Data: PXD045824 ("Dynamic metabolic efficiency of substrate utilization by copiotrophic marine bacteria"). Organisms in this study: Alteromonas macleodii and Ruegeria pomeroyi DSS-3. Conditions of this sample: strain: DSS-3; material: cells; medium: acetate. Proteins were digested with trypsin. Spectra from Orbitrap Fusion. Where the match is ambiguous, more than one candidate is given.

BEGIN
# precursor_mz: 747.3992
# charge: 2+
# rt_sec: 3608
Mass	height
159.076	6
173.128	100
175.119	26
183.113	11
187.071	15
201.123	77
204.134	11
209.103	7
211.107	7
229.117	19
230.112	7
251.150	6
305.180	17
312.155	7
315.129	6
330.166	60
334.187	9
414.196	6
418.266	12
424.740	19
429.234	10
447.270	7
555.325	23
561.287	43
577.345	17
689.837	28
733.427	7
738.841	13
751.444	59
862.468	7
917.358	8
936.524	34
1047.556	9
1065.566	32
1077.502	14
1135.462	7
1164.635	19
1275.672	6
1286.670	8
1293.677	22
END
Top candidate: TVEVEGQPVHLTGK - 0.99
Mods: none
Molecular formula: C65H108N18O22
Error: -3.2 ppm
Share of listed intensity explained: 74%
Bonds covered: 9 of 13
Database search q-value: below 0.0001
Protein: DNA-binding response regulator CtrA (ctrA, Q5LST7)
Organism: Ruegeria pomeroyi
Observed mass: 1492.784 Da
Labelled peaks: int. TG 159.08; a2 173.13; b2-H2O 183.11; int. EG 187.07; b2 201.12; y2 204.13; int. VE-H2O 211.11; int. VE 229.12; int. HL 251.15; y3 305.18; b3-H2O 312.16; int. EGQ 315.13; b3 330.17; int. PVH 334.19; int. VEGQ 414.20; y4 418.27; b4 429.23; int. PVHL 447.27; y5 555.33; y7 751.44; y9 936.52; y10-H2O 1047.56; y10 1065.57; y11 1164.64; y12-H2O 1275.67; y12 1293.68